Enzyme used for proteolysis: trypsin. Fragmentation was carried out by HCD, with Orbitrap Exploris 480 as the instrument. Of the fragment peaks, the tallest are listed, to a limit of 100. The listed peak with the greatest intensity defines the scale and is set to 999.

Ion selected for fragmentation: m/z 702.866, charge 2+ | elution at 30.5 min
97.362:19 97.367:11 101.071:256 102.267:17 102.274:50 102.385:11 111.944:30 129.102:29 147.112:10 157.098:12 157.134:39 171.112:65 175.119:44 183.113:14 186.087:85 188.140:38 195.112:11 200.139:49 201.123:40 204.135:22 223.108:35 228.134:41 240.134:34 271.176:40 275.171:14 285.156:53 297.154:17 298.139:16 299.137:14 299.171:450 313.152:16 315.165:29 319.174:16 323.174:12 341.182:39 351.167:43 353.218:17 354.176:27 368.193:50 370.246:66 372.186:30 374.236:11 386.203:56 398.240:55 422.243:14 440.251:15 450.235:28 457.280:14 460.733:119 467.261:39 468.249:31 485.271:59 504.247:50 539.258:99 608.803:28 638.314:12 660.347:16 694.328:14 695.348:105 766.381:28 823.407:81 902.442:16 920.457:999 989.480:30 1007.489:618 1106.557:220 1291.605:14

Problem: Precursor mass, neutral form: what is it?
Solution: M = (m/z − 1.00728) × 2 = 1403.717 Da.

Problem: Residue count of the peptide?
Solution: It contains 15 residues.

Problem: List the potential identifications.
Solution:
  LGQVSPGAGVGYSGR (prob. 99%)

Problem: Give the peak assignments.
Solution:
175.119	y1
319.174	y3
539.258	y5
695.348	y7
766.381	y8
823.407	y9
920.457	y10
460.733	y10²⁺
1007.489	y11
504.247	y11²⁺
1106.557	y12
171.112	b2
299.171	b3
398.240	b4
485.271	b5
902.442	y10-H2O
989.480	y11-H2O
608.803	y13-H2O²⁺
467.261	b5-H2O
468.249	b5-NH3
271.176	a3
370.246	a4
129.102	internal-GV-CO
157.098	internal-GV
186.087	internal-GQ
200.139	internal-QV-CO
228.134	internal-QV
285.156	internal-GQV
297.154	internal-QVS-H2O
313.152	internal-SPGA
315.165	internal-QVS
341.182	internal-VSPG
372.186	internal-GQVS
101.071	Q immonium